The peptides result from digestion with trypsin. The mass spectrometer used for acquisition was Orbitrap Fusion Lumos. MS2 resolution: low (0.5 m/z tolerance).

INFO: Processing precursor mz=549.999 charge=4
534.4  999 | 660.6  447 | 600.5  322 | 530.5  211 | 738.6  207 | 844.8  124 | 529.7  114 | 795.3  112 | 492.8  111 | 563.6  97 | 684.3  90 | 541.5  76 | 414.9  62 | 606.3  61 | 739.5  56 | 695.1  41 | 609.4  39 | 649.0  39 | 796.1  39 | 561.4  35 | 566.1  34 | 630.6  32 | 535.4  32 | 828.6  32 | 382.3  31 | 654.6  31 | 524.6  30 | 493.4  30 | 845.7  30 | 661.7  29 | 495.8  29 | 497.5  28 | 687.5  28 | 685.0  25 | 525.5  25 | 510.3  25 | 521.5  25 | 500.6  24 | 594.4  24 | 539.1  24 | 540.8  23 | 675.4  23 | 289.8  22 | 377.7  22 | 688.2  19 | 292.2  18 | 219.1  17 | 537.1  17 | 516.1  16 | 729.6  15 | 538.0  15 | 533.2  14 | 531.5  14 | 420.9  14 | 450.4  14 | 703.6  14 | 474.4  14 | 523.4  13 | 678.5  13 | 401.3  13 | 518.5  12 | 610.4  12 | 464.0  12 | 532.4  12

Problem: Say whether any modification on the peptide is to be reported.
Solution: Yes, record oxidation on M1.

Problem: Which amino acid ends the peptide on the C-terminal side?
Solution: Arginine (R).

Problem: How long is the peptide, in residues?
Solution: 18 residues long.

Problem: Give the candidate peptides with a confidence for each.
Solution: {"M(ox)AYQVLSEEHGQTEEHHR": "near certain, 99%"}

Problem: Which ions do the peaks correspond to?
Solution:
m/z 738.6: y12++
m/z 492.8: y12+++
m/z 795.3: y13++ +L
m/z 530.5: y13+++
m/z 844.8: y14++ +V
m/z 563.6: y14+++
m/z 660.6: y16+++ +YQ
m/z 684.3: y17+++ +A
m/z 382.3: b3+ +M(ox)AY
m/z 510.3: b4+ +Q
m/z 609.4: b5+ +V
m/z 534.4: b9++
m/z 610.4: b5+ 13C